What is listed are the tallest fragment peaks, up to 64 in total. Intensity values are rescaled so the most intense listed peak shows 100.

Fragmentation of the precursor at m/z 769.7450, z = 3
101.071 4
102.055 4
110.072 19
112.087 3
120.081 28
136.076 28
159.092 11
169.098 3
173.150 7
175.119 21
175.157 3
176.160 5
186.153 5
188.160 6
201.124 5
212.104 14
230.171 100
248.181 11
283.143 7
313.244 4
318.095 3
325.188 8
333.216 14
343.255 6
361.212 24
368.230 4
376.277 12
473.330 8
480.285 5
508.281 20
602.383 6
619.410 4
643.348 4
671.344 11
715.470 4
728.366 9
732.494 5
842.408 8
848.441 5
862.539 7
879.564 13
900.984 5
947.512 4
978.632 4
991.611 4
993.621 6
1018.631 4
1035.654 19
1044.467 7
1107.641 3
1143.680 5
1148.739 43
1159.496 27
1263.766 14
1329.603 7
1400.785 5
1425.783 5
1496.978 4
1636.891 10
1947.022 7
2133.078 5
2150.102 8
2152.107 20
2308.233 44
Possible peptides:
#1 (+229.16)-MFYGNSDDIGVFLSK(+229.16)R - 0.99
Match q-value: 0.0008; From protein: Recombining binding protein suppressor of hairless (RBPJ, Q06330); Location: 145-160; Order taken from the database: S6-D7, S14-K15
What each peak is:
101.071 4 n/a
102.055 4 n/a
110.072 19 n/a
112.087 3 imm. R-NH3
120.081 28 imm. F
136.076 28 imm. Y
159.092 11 n/a
169.098 3 n/a
173.150 7 n/a
175.119 21 y1
175.157 3 n/a
176.160 5 n/a
186.153 5 n/a
188.160 6 n/a
201.124 5 LS internal
212.104 14 n/a
230.171 100 tag ion
248.181 11 n/a
283.143 7 n/a
313.244 4 n/a
318.095 3 SDD internal
325.188 8 n/a
333.216 14 a1
343.255 6 n/a
361.212 24 b1
368.230 4 n/a
376.277 12 n/a
473.330 8 n/a
480.285 5 a2
508.281 20 b2
602.383 6 y3-NH3
619.410 4 y3
643.348 4 a3
671.344 11 b3
715.470 4 y4-NH3
728.366 9 b4
732.494 5 y4
842.408 8 b5
848.441 5 n/a
862.539 7 y5-NH3
879.564 13 y5
900.984 5 n/a
947.512 4 n/a
978.632 4 y6
991.611 4 n/a
993.621 6 n/a
1018.631 4 y7-NH3
1035.654 19 y7
1044.467 7 b7
1107.641 3 n/a
1143.680 5 n/a
1148.739 43 y8
1159.496 27 b8
1263.766 14 y9
1329.603 7 b10
1400.785 5 n/a
1425.783 5 n/a
1496.978 4 n/a
1636.891 10 y13
1947.022 7 y15
2133.078 5 n/a
2150.102 8 n/a
2152.107 20 n/a
2308.233 44 n/a

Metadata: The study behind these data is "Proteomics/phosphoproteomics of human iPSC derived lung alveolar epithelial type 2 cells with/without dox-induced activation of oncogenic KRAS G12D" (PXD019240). Taxonomy: Homo sapiens. Recorded for this sample: strain: iPSC line with NKX2-1 GFP and SFTPC tdTomato reporters; material: iPSC-derived alveolar epithelial type 2 cells; genotype: doxycycline-inducible KRAS G12D in AAVS1; extract: whole proteome; tmt mix: doxycycline vs vehicle. Proteolysis was carried out with trypsin. Data were collected on Q Exactive HF-X. Peaks come from MaxQuant's processed lists, in which most multiply charged fragments are given as 1+.